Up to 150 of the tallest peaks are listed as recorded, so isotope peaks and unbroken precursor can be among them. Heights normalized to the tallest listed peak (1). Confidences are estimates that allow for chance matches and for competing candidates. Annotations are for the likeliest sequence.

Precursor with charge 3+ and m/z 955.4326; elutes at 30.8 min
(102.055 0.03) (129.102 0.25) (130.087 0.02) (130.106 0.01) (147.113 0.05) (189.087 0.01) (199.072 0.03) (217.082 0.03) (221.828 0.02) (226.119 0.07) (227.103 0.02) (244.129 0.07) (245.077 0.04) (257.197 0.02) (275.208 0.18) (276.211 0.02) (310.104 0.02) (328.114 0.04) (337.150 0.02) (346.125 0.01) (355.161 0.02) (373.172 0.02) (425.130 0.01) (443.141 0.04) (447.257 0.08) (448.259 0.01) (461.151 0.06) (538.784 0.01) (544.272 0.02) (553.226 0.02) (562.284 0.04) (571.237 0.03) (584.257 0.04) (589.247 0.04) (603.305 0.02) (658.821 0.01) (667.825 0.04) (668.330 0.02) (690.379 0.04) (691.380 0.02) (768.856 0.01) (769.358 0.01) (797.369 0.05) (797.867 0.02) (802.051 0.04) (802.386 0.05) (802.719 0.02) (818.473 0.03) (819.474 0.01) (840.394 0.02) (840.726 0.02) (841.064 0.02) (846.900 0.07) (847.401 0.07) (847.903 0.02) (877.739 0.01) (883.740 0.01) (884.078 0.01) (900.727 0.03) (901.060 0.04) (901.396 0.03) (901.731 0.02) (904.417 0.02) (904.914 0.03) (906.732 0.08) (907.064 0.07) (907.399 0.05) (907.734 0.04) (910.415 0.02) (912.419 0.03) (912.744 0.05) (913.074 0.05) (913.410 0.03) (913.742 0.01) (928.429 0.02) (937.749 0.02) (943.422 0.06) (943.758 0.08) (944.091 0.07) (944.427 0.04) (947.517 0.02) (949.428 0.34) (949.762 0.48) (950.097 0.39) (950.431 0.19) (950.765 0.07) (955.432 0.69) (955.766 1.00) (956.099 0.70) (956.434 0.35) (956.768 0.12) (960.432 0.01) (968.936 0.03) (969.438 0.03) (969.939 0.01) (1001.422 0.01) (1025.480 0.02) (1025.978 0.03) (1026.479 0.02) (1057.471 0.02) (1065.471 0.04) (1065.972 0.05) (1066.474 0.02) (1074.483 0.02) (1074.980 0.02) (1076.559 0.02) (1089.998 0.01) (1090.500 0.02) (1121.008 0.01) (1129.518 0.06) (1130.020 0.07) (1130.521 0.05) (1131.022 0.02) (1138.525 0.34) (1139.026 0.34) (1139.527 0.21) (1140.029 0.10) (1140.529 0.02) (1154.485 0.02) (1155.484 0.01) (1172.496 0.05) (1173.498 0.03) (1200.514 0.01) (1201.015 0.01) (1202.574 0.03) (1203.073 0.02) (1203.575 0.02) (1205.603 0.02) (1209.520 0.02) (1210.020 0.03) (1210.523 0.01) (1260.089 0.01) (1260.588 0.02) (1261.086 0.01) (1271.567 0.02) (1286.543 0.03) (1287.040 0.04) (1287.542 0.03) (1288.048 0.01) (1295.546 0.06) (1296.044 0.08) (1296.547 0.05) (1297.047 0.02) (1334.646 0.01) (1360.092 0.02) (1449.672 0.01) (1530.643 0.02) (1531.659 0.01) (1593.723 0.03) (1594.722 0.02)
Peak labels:
ion	m/z
y1 +K	147.113
y2 +K	275.208
y4 +GD	447.257
y5 +D	562.284
y6 +K	690.379
y7 +K	818.473
y8 +E	947.517
y9 +E	1076.559
y9^2	538.784
y10 +E	1205.603
y10^2	603.305
y11 +E	1334.646
y11^2	667.825
y12 +D	1449.672
y13^2 +S	768.856
y14 +G	1593.723
y14^2	797.369
y15^2 +V	846.900
y16^2 +D	904.417
y17^2 +E	968.936
y18^2 +I	1025.480
y19^2 +E	1089.998
y20^2 +P	1138.525
y21^2 +K	1202.574
y22^2 +D	1260.089
y22^3	840.394
y24^3 +SE	912.419
b2 +ES	217.082
b3 +E	346.125
b4 +D	461.151
b5 +K	589.247
b8 +PEI	928.429
b9 +E	1057.471
b10 +D	1172.496
b11 +V	1271.567
b14 +GSD	1530.643
b21^2	1209.520
b23^2 +GD	1295.546
y1-H2O	129.102
y1-NH3	130.087
y2-H2O	257.197
y5-H2O	544.272
y11-H2O^2	658.821
y20-H2O^2	1129.518
b2-H2O	199.072
b3-H2O	328.114
b4-H2O	443.141
b5-H2O	571.237
b8-H2O	910.415
b10-H2O	1154.485
b21-H2O^2	1200.514
b23-H2O^2	1286.543
a1	102.055
a2	189.087
precursor-H2O^3	949.428
precursor^3	955.432
internal PE	227.103
internal DK	244.129
internal ED	245.077
internal EDK-H2O	355.161
internal EDK	373.172
internal PEIED	584.257
y1-H2O 13C	130.106
y2 13C	276.211
y4 13C	448.259
y11^2 13C	668.330
y6 13C	691.380
y13^2 13C	769.358
y14^2 13C	797.867
y7 13C	819.474
y22^3 13C	840.726
y22^3 13C2	841.064
y15^2 13C	847.401
y15^2 13C2	847.903
y16^2 13C	904.914
precursor-H2O^3 13C	949.762
precursor-H2O^3 13C2	950.097
precursor-H2O^3 13C3	950.431
precursor^3 13C	955.766
precursor^3 13C2	956.099
precursor^3 13C3	956.434
y17^2 13C	969.438
y17^2 13C2	969.939
y18^2 13C	1025.978
y18^2 13C2	1026.479
y19^2 13C	1090.500
y20-H2O^2 13C	1130.020
y20-H2O^2 13C2	1130.521
y20-H2O^2 13C3	1131.022
y20^2 13C	1139.026
y20^2 13C2	1139.527
y20^2 13C3	1140.029
b10-H2O 13C	1155.484
b10 13C	1173.498
b21-H2O^2 13C	1201.015
y21^2 13C	1203.073
y21^2 13C2	1203.575
b21^2 13C	1210.020
b21^2 13C2	1210.523
y22^2 13C	1260.588
y22^2 13C2	1261.086
b23-H2O^2 13C	1287.040
b23-H2O^2 13C2	1287.542
b23-H2O^2 13C3	1288.048
b23^2 13C	1296.044
b23^2 13C2	1296.547
b23^2 13C3	1297.047
b14 13C	1531.659
y14 13C	1594.722
Best candidate: ESEDKPEIEDVGSDEEEEKKDGDKK [99%]
Theoretical neutral mass: 2863.2731 Da
Backbone bonds with an ion: 23 of 24
Source protein: Heat shock protein HSP 90-alpha (HSP90AA1, P07900)
Residues: 251-275
Protein's organism: Homo sapiens
Residues whose order the peaks leave open: G22-D23

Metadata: Origin (species): Homo sapiens. Sample details: material: bladder tissue; method: LC-MS/MS, Q Exactive HF. The digestion used trypsin. Spectra were acquired by HCD fragmentation.